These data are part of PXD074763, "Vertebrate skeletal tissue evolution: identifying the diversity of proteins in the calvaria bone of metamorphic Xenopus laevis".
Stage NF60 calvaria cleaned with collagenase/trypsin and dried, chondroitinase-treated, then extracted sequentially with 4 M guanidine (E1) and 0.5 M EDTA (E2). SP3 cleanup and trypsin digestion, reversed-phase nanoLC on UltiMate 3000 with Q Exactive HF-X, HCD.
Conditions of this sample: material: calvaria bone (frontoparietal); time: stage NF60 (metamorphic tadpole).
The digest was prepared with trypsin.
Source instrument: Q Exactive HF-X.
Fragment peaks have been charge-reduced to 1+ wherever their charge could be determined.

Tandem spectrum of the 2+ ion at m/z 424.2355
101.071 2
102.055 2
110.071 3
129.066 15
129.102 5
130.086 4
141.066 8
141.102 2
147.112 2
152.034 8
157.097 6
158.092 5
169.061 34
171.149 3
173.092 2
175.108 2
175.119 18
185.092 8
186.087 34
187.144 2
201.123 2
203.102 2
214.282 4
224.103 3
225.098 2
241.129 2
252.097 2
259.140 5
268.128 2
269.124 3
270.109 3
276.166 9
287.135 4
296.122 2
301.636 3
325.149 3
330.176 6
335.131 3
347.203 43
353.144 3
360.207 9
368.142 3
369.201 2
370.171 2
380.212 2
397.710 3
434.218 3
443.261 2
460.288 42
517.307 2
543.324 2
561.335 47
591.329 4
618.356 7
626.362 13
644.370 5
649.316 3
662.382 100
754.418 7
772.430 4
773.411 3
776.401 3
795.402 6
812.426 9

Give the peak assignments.
175.119 is y1; 276.166 is y2; 347.203 is y3; 460.288 is y4; 561.335 is y5; 662.382 is y6; 186.087 is b2; 287.135 is b3; 330.176 is y3-NH3; 443.261 is y4-NH3; 543.324 is y5-H2O; 644.370 is y6-H2O; 772.430 is y7-H2O; 773.411 is y7-NH3; 169.061 is b2-NH3; 269.124 is b3-H2O; 270.109 is b3-NH3; 370.171 is b4-H2O; 158.092 is a2; 259.140 is a3; 173.092 is int. AT; 175.108 is int. TT-CO; 185.092 is int. TT-H2O; 203.102 is int. TT; 101.071 is imm Q

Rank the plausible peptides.
* GQTTLATR (confidence 0.99)

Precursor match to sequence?
We calculate m/z 424.2352, so the error is +0.6 ppm.

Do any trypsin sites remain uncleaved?
None present.

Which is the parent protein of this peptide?
Platelet-derived growth factor receptor-like protein (pdgfrl.L, Q6INL1), residues 362 to 369 (other genes whose proteins hold it: 3).